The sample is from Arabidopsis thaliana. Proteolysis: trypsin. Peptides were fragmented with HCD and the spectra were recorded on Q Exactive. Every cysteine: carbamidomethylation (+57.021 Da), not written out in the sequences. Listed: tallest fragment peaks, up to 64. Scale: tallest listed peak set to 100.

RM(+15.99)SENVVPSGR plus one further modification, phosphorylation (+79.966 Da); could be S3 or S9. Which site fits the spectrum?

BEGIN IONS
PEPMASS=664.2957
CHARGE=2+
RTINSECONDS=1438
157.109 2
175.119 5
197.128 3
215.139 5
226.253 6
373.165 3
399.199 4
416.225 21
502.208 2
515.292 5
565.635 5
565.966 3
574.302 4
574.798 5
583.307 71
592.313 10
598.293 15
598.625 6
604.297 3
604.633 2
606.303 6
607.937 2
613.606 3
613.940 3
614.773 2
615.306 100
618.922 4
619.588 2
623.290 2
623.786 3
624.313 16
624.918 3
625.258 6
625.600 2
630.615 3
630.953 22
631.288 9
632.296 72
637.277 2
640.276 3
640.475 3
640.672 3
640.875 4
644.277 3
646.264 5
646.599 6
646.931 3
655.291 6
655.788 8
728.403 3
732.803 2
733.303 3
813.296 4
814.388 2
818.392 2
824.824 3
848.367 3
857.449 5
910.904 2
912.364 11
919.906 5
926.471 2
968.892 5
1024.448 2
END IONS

The position is S3, as in RM(+15.99)S(+79.97)ENVVPSGR. The signal assigned to y4 at 416.225, y5 at 515.292 and b7 at 912.364 is compatible with S3 and not with S9.

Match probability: 99%
Labelled peaks:
ion	m/z
y1-H2O	157.109
y1	175.119
b3-H3PO4	373.165
y4-NH3	399.199
y4	416.225
b4-H3PO4	502.208
y5	515.292
parent-H3PO4++	615.306
parent-CH4SO++	632.296
parent-H2O++	655.291
parent-NH3++	655.788
y7	728.403
b6	813.296
b7-H3PO4	814.388
b7-CH4SO	848.367
y8	857.449
b7	912.364
y9-H3PO4	926.471
y9	1024.448